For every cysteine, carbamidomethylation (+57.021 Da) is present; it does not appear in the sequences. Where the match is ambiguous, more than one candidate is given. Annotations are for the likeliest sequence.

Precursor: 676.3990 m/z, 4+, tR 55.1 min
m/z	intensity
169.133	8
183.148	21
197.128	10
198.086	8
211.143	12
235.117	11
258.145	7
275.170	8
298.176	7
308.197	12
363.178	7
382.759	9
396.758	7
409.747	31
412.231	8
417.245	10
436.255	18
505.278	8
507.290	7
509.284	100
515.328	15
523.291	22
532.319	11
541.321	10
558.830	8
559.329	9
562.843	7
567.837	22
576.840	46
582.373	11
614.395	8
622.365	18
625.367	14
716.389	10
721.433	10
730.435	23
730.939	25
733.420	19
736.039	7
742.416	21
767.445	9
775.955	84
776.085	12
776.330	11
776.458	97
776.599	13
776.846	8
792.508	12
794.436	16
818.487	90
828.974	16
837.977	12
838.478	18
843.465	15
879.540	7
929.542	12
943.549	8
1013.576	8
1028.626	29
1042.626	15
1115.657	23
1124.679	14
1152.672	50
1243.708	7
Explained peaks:
275.170	y2+
412.231	y3+
509.284	y4+
622.365	y5+
721.433	y6+
818.487	y7+
409.747	y7++
1028.626	y9+
1115.657	y10+
1243.708	y11+
775.955	y14++
582.373	b5+
792.508	b7+
396.758	b7++
879.540	b8+
541.321	b10++
1152.672	b11+
576.840	b11++
625.367	b12++
417.245	b12+++
730.435	b14++
837.977	b16++
258.145	y2-NH3+
767.445	y14-NH3++
532.319	b10-H2O++
567.837	b11-H2O++
828.974	b16-H2O++
1124.679	a11+
169.133	int(PV-CO)
183.148	int(PI-CO)
197.128	int(PV)
211.143	int(PI)
235.117	int(PH)
298.176	int(PIS)
308.197	int(PIP)
363.178	int(PHQ)
436.255	int(PPIQ)
730.939	b14++ 13C
776.458	y14++ 13C
838.478	b16++ 13C
Top hit: SKRPIPISTTAPPIQSPLPVIPHQK, probability 99%
Mods: none
Mass error: +1.0 ppm
Matched intensity: 77%
Bonds covered: 15 of 24
Neutral mass: 2701.567 Da
Residues whose order the peaks leave open: S1-I5, P6-I7, P13-I14, P17-L18, Q24-K25

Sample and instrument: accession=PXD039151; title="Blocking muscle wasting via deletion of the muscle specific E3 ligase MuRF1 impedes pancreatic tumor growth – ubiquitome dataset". The sample derives from Mus musculus. The study asks whether the muscle-specific E3 ubiquitin ligase MuRF1 is required for muscle wasting caused by pancreatic cancer. Wild-type and MuRF1 knockout mice received orthotopic KPC pancreatic tumor cells or saline (sham), and tibialis anterior muscles were collected over tumor progression. This dataset covers the ubiquitinome, measured on pooled muscle samples per group. The sample: material: tibialis anterior muscle (pooled); extract: diGly (K-ε-GG) ubiquitin remnant peptide enrichment. Protein cleavage by trypsin. Mass spectrometer Orbitrap Fusion Lumos, fragmentation HCD.